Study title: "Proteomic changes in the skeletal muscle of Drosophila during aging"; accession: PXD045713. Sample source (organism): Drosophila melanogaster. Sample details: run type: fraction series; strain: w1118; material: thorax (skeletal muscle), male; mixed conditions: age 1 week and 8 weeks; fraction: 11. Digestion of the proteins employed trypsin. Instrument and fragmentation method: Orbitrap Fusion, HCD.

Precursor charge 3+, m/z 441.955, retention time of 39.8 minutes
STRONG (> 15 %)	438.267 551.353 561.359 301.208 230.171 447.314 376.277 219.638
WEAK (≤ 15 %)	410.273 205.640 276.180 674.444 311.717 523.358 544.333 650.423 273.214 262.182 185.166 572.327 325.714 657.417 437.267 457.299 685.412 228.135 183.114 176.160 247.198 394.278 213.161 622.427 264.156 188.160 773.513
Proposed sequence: [TMT6plex]-AHLVLNAK[TMT6plex]
Conf.: 0.99
Other contenders: none in contention
Share of listed intensity explained: 88%
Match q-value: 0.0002
Precursor neutral mass: 1322.843 Da
Residues the ladder does not order: none
Peaks accounted for:
int. LV-CO: 185.166
int. LV: 213.161
b(2)²⁺: 219.638
int. LN: 228.135
intact tag: 230.171
a(1): 273.214
b(3)²⁺: 276.180
b(1): 301.208
b(4)²⁺: 325.714
y(1): 376.277
a(2): 410.273
b(2): 438.267
y(2): 447.314
a(3): 523.358
y(3)-NH3: 544.333
b(3): 551.353
y(3): 561.359
a(4): 622.427
b(4): 650.423
y(4)-NH3: 657.417
y(4): 674.444
y(5): 773.513